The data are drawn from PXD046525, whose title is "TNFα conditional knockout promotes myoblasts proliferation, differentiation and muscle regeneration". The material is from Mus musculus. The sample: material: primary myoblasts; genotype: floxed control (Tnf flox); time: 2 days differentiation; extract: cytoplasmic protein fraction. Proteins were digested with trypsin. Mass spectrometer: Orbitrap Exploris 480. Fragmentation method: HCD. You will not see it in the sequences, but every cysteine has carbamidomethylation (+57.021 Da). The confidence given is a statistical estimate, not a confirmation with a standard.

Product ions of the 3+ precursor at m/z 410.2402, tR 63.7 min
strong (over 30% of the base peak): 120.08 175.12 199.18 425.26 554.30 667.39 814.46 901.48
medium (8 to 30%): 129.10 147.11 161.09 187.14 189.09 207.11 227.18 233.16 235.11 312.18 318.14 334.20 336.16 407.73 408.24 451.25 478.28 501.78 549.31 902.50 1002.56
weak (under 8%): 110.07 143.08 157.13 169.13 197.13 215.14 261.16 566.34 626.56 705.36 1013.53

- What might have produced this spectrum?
  #1 LITSFLELHR [very strong]

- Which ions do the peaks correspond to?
    199.18 a2+
  667.39 y5+
  120.08 immonium F
  554.30 y4+
  814.46 y6+
  425.26 y3+
  175.12 y1+
  901.48 y7+
  161.09 int(TS-CO)
  318.14 int(TSF-H2O)
  501.78 y8++
  227.18 b2+
  189.09 int(TS)
  407.73 y6++
  451.25 y7++
  312.18 y2+
  187.14 int(IT-CO)
  549.31 y9-H2O++
  207.11 int(SF-CO)
  336.16 int(TSF)
  233.16 int(FL-CO)
  334.20 y5++
  235.11 int(SF)
  408.24 y3-NH3+
  110.07 immonium H
  215.14 int(IT)
  197.13 int(IT-H2O)
  261.16 int(FL)

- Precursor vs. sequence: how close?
  Computed m/z 410.2398, giving +1.0 ppm error.

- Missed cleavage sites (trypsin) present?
  None were missed.

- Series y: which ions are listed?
  y1, y2, y3, y4, y5, y6, y7 and y8.